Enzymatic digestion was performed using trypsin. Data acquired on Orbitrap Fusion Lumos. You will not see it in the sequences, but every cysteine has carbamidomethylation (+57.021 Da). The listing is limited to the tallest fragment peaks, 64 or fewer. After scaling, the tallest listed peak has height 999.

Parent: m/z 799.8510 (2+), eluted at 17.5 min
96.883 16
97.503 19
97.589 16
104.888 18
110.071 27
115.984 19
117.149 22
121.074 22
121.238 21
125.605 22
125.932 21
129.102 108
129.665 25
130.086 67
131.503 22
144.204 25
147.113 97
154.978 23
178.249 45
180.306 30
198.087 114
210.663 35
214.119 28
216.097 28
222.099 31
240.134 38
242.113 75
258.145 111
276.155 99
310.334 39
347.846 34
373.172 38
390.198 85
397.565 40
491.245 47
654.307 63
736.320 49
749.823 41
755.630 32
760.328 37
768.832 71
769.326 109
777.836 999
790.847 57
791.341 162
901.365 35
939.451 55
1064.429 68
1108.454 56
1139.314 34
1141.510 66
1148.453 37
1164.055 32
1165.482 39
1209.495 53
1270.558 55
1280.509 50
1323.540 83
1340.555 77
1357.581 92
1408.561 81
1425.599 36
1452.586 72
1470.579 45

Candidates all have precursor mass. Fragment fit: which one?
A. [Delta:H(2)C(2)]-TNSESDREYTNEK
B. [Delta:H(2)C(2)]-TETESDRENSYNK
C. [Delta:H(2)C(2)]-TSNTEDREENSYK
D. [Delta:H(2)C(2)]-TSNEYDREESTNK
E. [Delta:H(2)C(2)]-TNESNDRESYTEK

Pick A, [Delta:H(2)C(2)]-TNSESDREYTNEK. Matching b and y ions: 15 for A, 3 for B, 5 for C, 5 for D and 8 for E.

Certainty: 85%
Fragment assignments:
791.341: precursor-NH3^2+
258.145: y2-H2O
129.102: y1-H2O
276.155: y2
147.113: y1
1357.581: y11
390.198: y3
1323.540: b11
1340.555: y11-NH3
242.113: b2
1452.586: b12
130.086: y1-NH3
1141.510: y9
654.307: y5
790.847: precursor-H2O^2+
1108.454: b9
1270.558: y10
939.451: y7
1209.495: b10
736.320: y12^2+
491.245: y4
373.172: y3-NH3
214.119: a2